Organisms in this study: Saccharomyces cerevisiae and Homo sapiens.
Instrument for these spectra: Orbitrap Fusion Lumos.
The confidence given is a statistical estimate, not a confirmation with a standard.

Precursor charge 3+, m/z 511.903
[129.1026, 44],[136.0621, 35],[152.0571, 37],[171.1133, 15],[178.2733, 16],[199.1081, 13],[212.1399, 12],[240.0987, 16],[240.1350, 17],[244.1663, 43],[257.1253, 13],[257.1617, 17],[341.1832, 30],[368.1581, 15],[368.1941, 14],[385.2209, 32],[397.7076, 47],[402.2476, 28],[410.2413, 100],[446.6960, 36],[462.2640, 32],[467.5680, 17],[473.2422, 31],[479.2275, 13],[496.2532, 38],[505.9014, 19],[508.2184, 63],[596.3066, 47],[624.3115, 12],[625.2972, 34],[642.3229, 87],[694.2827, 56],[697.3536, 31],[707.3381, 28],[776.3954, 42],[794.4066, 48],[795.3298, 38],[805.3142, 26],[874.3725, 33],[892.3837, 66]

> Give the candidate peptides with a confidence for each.
KQQQEPTGEPS[+79.9663]PK
Match probability: 0.99

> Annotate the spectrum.
244.17 [y2], 508.22 [y4], 694.28 [y6], 795.33 [y7], 892.38 [y8], 446.70 [y8++], 257.16 [b2], 385.22 [b3], 642.32 [b5], 129.10 [y1-H2O], 410.24 [y4-H3PO4], 596.31 [y6-H3PO4], 697.35 [y7-H3PO4], 794.41 [y8-H3PO4], 874.37 [y8-H2O], 397.71 [y8-H3PO4++], 240.14 [b2-NH3], 368.19 [b3-NH3], 496.25 [b4-NH3], 624.31 [b5-H2O], 625.30 [b5-NH3], 505.90 [parent-H2O+++], 171.11 [internal-PT-CO], 199.11 [internal-PT], 257.13 [internal-QQ]

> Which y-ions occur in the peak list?
y2, y4, y6, y7 and y8.

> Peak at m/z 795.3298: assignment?
The ion y7 accounts for m/z 795.3298: the last 7 residues (TGEPSPK), charge 1+.

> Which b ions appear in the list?
b2, b3 and b5.